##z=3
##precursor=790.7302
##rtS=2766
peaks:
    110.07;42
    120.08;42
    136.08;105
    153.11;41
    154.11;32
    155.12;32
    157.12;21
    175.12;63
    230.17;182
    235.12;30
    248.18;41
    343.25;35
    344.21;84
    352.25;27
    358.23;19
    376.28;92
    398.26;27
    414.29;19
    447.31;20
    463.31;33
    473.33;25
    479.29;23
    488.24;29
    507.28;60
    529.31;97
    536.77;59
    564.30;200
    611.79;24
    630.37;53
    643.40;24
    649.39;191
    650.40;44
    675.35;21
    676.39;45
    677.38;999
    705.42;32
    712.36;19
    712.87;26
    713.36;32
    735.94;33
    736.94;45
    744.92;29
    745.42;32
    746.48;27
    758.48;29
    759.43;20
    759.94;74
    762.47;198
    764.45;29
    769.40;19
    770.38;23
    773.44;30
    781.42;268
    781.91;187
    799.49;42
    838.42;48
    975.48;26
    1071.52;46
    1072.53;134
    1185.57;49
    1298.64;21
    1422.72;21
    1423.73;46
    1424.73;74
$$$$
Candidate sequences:
* [+229.1629]-IASEYYDNLPHYNSWIR 99%
Molecular formula: C107[13C]4H157N26[15N]O31
Calculated mass: 2369.1643 Da
Precursor mass error: +1.9 ppm
Share of listed intensity explained: 21%
Cleavages seen: 10 of 16
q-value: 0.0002
Neutral mass: 2369.169 Da
Order not fixed by the main ion series: S3-E4, Y5-D7, N13-I16
Peak annotations:
* 175.12 = y1
* 675.35 = y5
* 838.42 = y6
* 975.48 = y7
* 488.24 = y7^2+
* 1072.53 = y8
* 536.77 = y8^2+
* 343.25 = b1
* 414.29 = b2
* 630.37 = b4
* 1071.52 = b7
* 1185.57 = b8
* 1298.64 = b9
* 473.33 = a3
* 110.07 = imm. H
* 136.08 = imm. Y
* 230.17 = intact tag

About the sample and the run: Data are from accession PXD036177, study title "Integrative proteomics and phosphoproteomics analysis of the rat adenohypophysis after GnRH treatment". Species sampled: Rattus norvegicus. Experimental condition: material: adenohypophysis; multiplexed conditions: negative control and GnRH (gonadorelin) treated. Proteins were subjected to digestion with trypsin. Spectra were acquired by HCD fragmentation; the instrument was Q Exactive HF.